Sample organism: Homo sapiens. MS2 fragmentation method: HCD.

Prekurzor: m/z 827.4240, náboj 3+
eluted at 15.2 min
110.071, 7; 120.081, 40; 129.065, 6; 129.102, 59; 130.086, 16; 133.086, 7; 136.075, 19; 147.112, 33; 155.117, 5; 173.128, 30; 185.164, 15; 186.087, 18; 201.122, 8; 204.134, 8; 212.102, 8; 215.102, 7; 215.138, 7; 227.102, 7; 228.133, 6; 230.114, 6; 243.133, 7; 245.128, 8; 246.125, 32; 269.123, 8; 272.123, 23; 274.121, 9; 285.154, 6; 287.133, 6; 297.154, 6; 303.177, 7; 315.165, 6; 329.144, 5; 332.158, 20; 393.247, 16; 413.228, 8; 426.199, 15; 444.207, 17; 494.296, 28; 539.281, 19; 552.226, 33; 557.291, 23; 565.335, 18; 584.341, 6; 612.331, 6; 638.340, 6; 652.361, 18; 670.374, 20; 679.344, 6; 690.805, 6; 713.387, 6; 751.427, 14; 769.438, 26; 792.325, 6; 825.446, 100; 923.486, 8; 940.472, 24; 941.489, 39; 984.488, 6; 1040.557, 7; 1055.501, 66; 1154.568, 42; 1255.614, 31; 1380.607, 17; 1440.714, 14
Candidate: EGKEILVGDVGQTVDDPYATFVK
Reliability: near certain, 99%
Chemical formula: C111H174N26O38 | Calculated monoisotopic mass: 2479.2482 Da | Share of listed intensity explained: 80% | Bonds covered: 16 of 22 | From protein: Cofilin-1 (CFL1, P23528) | Residues the ladder does not order: E1-K3, G8-D9, G11-Q12, P17-Y18, F21-V22
Fragment matches: 147.112 y1; 393.247 y3; 494.296 y4; 565.335 y5; 825.446 y7; 413.228 y7++; 940.472 y8; 1055.501 y9; 1154.568 y10; 1255.614 y11; 315.165 b3; 444.207 b4; 557.291 b5; 670.374 b6; 769.438 b7; 941.489 b9; 1040.557 b10; 713.387 b14++; 129.102 y1-H2O; 130.086 y1-NH3; 297.154 b3-H2O; 426.199 b4-H2O; 539.281 b5-H2O; 652.361 b6-H2O; 751.427 b7-H2O; 923.486 b9-H2O; 173.128 TV-CO internal; 186.087 GQ internal; 201.122 TV internal; 212.102 QT-H2O internal; 215.102 DV internal; 215.138 EI-CO internal; 230.114 QT internal; 243.133 EI internal; 269.123 GQT-H2O internal; 272.123 VGD internal; 285.154 VGQ internal; 287.133 GQT internal; 329.144 GDVG internal; 332.158 PYA internal; 679.344 PYATFV internal; 120.081 immonium F; 136.075 immonium Y